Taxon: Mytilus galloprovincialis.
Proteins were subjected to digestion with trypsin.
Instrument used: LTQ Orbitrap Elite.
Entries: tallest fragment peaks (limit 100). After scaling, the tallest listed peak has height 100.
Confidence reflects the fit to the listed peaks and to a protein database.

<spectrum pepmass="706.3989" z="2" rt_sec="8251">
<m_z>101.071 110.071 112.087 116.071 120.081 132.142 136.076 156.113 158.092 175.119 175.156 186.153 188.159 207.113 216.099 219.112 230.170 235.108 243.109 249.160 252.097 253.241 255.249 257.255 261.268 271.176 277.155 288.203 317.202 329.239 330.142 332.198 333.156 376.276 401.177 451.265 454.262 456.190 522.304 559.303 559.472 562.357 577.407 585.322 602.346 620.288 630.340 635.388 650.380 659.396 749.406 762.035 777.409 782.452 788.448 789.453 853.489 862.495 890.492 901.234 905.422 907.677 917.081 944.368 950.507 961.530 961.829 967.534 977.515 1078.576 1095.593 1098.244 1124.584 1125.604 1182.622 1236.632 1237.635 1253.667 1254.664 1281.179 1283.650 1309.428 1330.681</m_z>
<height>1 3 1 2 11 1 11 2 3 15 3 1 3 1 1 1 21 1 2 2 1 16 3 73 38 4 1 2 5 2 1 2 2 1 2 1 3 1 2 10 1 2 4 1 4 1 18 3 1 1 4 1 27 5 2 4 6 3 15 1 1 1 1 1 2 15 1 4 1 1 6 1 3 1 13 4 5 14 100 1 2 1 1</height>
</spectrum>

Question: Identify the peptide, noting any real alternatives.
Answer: [TMT6plex]-SQNAFLAYIR
Confidence in the match: 0.99

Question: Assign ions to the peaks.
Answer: 101.071 = Imm-Q; 112.087 = Imm-R-NH3; 120.081 = Imm-F; 136.076 = Imm-Y; 158.092 = y1-NH3; 175.119 = y1; 230.170 = tag ion; 271.176 = y2-NH3; 288.203 = y2; 317.202 = b1; 332.198 = internal-AFL; 333.156 = internal-NAF; 451.265 = y3; 522.304 = y4; 559.303 = b3; 602.346 = a4; 630.340 = b4; 635.388 = y5; 777.409 = b5; 782.452 = y6; 853.489 = y7; 862.495 = a6; 890.492 = b6; 950.507 = y8-NH3; 961.530 = b7; 967.534 = y8; 1078.576 = y9-NH3; 1095.593 = y9; 1124.584 = b8

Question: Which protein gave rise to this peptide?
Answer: C-type lectin domain family 10 member A (MGAL_10B023822, A0A8B6F8K4), residues 91 to 100.

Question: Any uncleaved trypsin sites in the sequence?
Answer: Zero.